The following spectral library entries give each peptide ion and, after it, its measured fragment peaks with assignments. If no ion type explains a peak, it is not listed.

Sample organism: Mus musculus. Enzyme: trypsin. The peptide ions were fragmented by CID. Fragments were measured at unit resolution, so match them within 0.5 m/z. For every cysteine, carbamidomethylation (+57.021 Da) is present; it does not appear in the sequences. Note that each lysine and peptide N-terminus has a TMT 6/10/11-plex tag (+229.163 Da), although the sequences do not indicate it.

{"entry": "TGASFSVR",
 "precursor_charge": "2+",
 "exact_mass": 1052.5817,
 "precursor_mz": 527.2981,
 "mass": [518.21,780.23,879.31,693.18,723.24,175.11,546.18,762.26,459.18,331.17,595.20,361.16,851.34,880.28,344.12,257.10,491.14],
 "abundance": [100,31,23,22,17,15,14,13,8,6,5,5,5,4,4,4,4],
 "ann": ["p-H2O^2","b6","b7","b5","y7","y1","b4","b6-H2O","b3","b1","y5","y3","a7","b7 13C","y3-NH3","y2-NH3","y4-NH3"]}
Est. probability: 99%

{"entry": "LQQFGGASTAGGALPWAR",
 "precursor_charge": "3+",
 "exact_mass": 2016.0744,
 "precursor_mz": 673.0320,
 "mass": [744.82,529.23,688.29,586.78,827.30,624.20,642.33,652.77,551.20,770.21,595.77,530.34,898.32,931.38,713.26,921.99,746.18,643.80,615.33,666.99,771.29],
 "abundance": [100,61,51,50,26,18,15,15,11,9,9,6,5,4,4,4,4,3,3,2,1],
 "ann": ["b14^2","y4","b13^2","b10-H2O^2","y8","b11^2 or y5-H2O","y5","b12^2","b9-H2O^2","y7","b10^2","y4 13C","y9","b7","y6","b17^2","b4","b12-H2O^2","b11-H2O^2","p-H2O^3","y7 13C"]}
Est. probability: 99%

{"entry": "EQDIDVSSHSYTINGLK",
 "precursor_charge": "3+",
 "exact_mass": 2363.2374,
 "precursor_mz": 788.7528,
 "mass": [664.47,660.25,768.09,910.16,830.17,874.27,745.97,773.26,546.21,796.59,661.29,376.18,882.16,831.28,1124.35,853.11,602.11,875.21,1037.34,1103.35,631.57,655.14,611.54,929.26,547.20,489.09,603.05,1016.26,643.20,1017.31],
 "abundance": [100,96,84,80,71,47,47,45,41,39,36,33,33,32,31,31,29,28,26,20,20,19,17,16,16,13,12,10,10,8],
 "ann": ["b10^2","y4","y12^2","b14^2","b5","y6","b11^2","y5","y3","b12^2","y4 13C","y1","y14^2","b5 13C","y8","b13^2","b3","y6 13C","y7","b8","y9^2","b10-H2O^2","b9-H2O^2","b6","y3 13C","y2","b3 13C","b7","y4-NH3","b7 13C"]}
Est. probability: 99%

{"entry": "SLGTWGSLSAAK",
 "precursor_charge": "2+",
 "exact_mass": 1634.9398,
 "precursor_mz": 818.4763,
 "mass": [787.52,809.32,862.54,605.31,1206.63,1048.45,1260.59,447.28,518.34,376.24],
 "abundance": [100,76,53,36,32,32,20,20,17,16],
 "ann": ["y6-H2O","p-H2O^2","y7","y4","y10","y8","b11","y2","y3","y1"]}
Est. probability: 99%

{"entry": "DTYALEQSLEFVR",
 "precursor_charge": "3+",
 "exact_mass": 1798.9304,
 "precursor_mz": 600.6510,
 "mass": [813.61,616.96,569.41,594.72,690.46,764.00,461.81,550.08,421.22,560.47,663.16,680.18,439.96,750.11,793.13,551.10,397.27,878.22,525.94,626.26,274.19,681.20,664.21,504.29,175.10,922.16,422.17,495.13,609.05,861.22,1050.24],
 "abundance": [100,58,53,52,50,45,40,32,25,23,17,15,14,14,14,14,10,10,10,9,9,9,8,8,6,5,4,3,3,3,2],
 "ann": ["b12^2","b9-H2O^2","b8^2","p-H2O^3","b10^2","b11^2","b6^2","y4","y3","y9^2 or b8-H2O^2","y5","b4","y7^2","y6","b5","y4 13C","b5^2","y7","b7^2","b9^2","y2","b4 13C","y5 13C","y8^2","y1","b6","y3 13C","y8-H2O^2","b3","y7-NH3","b7"]}
Est. probability: 99%